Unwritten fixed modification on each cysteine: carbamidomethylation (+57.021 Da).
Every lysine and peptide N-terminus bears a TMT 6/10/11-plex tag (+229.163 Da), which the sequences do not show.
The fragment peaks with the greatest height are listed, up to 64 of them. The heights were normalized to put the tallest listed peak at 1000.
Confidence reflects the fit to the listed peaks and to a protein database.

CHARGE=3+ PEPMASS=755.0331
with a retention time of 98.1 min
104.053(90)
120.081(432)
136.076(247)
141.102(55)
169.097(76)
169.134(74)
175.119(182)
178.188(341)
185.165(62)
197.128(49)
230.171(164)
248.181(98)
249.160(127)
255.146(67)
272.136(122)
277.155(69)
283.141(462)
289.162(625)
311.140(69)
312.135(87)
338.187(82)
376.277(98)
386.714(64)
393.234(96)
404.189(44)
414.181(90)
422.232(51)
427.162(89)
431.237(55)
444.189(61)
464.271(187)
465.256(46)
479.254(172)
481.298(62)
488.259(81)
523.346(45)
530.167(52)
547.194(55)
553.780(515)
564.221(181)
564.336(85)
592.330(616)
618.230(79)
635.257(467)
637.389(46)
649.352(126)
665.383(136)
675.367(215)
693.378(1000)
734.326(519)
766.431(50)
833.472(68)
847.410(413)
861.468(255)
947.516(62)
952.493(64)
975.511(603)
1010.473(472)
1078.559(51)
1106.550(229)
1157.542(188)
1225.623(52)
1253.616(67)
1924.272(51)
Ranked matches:
1. YAQTPANMFYIVACDNR	99%
PTMs: only the fixed ones
Chemical formula: C97[13C]4H152N25[15N]O29S2
Monoisotopic mass: 2262.0764 Da
Explained intensity: 78%
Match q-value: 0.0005
Observed mass: 2262.077 Da
Residues the ladder does not order: P5-A6
Matched peaks: 175.119 y1 | 289.162 y2 | 404.189 y3 | 564.221 y4 | 635.257 y5 | 734.326 y6 | 847.410 y7 | 1010.473 y8 | 1157.542 y9 | 393.234 b1 | 464.271 b2 | 592.330 b3 | 693.378 b4 | 861.468 b6 | 975.511 b7 | 1106.550 b8 | 1253.616 b9 | 272.136 y2-NH3 | 547.194 y4-NH3 | 618.230 y5-NH3 | 675.367 b4-H2O | 564.336 a3 | 665.383 a4 | 833.472 a6 | 947.516 a7 | 1078.559 a8 | 1225.623 a9 | 141.102 internal-PA-CO | 169.097 internal-PA | 249.160 internal-YI-CO | 277.155 internal-YI | 283.141 internal-PAN | 311.140 internal-FY | 414.181 internal-PANM | 104.053 M immonium | 120.081 F immonium | 136.076 Y immonium | 230.171 whole tag

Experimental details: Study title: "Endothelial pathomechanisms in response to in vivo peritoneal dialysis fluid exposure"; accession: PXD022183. The analysed material came from Homo sapiens. The sample was digested using trypsin. The fragmentation method was HCD, and the measurements were made on Q Exactive.